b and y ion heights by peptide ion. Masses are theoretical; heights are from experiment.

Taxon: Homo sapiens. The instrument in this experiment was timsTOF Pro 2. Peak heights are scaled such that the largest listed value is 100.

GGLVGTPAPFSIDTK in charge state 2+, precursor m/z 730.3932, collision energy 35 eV
228.1343 83 b3
327.2027 53 b4
363.1874 29 y3
384.2242 39 b5
476.2715 39 y4
485.2718 36 b6
563.3035 29 y5
582.3246 40 b7
653.3617 26 b8
710.3719 21 y6
807.4247 37 y7
878.4618 20 y8
975.5146 100 y9
1076.5623 55 y10
1133.5837 19 y11
1212.6260 11 b13
1232.6521 20 y12

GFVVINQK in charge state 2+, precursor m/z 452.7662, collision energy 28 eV
275.1714 100 y2
304.1656 37 b3
389.2143 40 y3
403.2340 12 b4
502.2984 53 y4
601.3668 81 y5
700.4352 31 y6

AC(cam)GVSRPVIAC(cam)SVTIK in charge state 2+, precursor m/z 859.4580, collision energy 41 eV
289.0965 39 b3
361.2445 100 y3
388.1649 37 b4
460.3130 71 y4
547.3450 20 y5
631.2980 39 b6
707.3756 11 y6
778.4128 9 y7
827.4193 9 b8
891.4968 49 y8
940.5033 23 b9
1011.5404 9 b10
1171.5710 63 b11
1357.6715 13 b13
1458.7192 23 b14
1571.8032 10 b15

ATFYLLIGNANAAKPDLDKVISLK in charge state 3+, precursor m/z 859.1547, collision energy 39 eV
320.1605 38 b3
347.2289 9 y3
458.2973 53 y8^2
460.3130 17 y4
483.2238 54 b4
559.3813 55 y5
564.3372 35 y10^2
596.3079 100 b5
628.3846 17 y11^2
687.4763 33 y6
699.4218 45 y13^2
709.3920 60 b6
756.4432 47 y14^2
791.9618 44 y15^2
822.4760 21 b7
848.9832 63 y16^2
877.4940 36 y17^2
879.4975 8 b8
915.5873 38 y8
934.0360 97 y18^2
990.5781 74 y19^2
993.5404 8 b9
1047.1201 46 y20^2
1064.5775 8 b10
1127.6670 27 y10
1128.6517 74 y21^2
1202.1859 8 y22^2
1249.6576 7 b12
1252.7098 18 y23^2
1255.7620 8 y11
1326.7991 26 y12
1397.8362 35 y13
1448.7897 29 b14

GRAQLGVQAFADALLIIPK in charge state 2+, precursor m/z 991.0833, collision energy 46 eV
244.1656 32 y2
357.2496 100 y3
470.3337 43 y4
526.3096 58 b5
583.3311 28 b6
583.4178 23 y5
767.5389 32 y7
1028.5636 23 b10
1099.6007 11 b11
1214.6277 50 b12
1285.6648 25 b13
1299.7671 43 y12
1398.7488 9 b14
1511.8329 18 b15

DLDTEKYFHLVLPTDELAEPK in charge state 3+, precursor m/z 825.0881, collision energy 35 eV
500.2533 100 y9^2
631.8062 55 b10^2
681.3405 35 b11^2
686.3719 46 y6
804.9352 29 y14^2
950.5144 64 y16^2
999.4993 26 y9
1112.5834 41 y10
1211.6519 25 y11
1474.7577 59 b12

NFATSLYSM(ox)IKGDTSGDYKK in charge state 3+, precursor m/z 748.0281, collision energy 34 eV
262.1186 30 b2
333.1557 29 b3
434.2034 11 b4
438.2711 11 y3
553.2980 6 y4
634.3195 23 b6
679.8347 35 y12^2
697.3515 11 y6
722.8425 32 b13^2
723.3506 23 y13^2
798.3992 12 y7
804.8823 5 y14^2
861.4244 15 y15^2
884.4149 24 b8
904.9404 100 y16^2
955.4642 63 y17^2
970.4476 12 y9
990.9828 38 y18^2
1098.5426 21 y10
1211.6266 13 y11
1445.6941 5 y13

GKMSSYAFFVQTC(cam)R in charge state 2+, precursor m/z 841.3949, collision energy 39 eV
317.1642 59 b3
335.1496 70 y2
404.1962 74 b4
436.1973 94 y3
491.2282 37 b5
564.2559 89 y4
654.2916 50 b6
663.3243 55 y5
725.3287 44 b7
810.3927 100 y6
872.3971 93 b8
957.4611 89 y7
1019.4655 24 b9
1028.4982 63 y8
1118.5339 72 b10
1191.5615 70 y9
1246.5925 12 b11
1278.5936 32 y10
1365.6256 71 y11
1496.6661 12 y12

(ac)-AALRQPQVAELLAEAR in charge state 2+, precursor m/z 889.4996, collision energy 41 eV
246.1561 62 y2
454.2773 43 b4
582.3358 33 b5
807.4471 46 b7
872.4836 35 y8
1106.5953 100 b10
1196.6633 35 y11
1219.6793 61 b11
1332.7634 19 b12
1532.8431 51 b14

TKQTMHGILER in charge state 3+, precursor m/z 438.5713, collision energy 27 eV
304.1616 8 y2
358.2085 13 b3
362.7086 27 y6^2
392.6922 17 b7^2
417.2456 14 y3
428.2289 4 y7^2
459.2562 16 b4
478.7527 8 y8^2
530.3297 13 y4
587.3511 100 y5
590.2966 15 b5
724.4100 25 y6
855.4506 25 y7
897.4611 13 b8
956.4982 20 y8
1084.5568 18 y9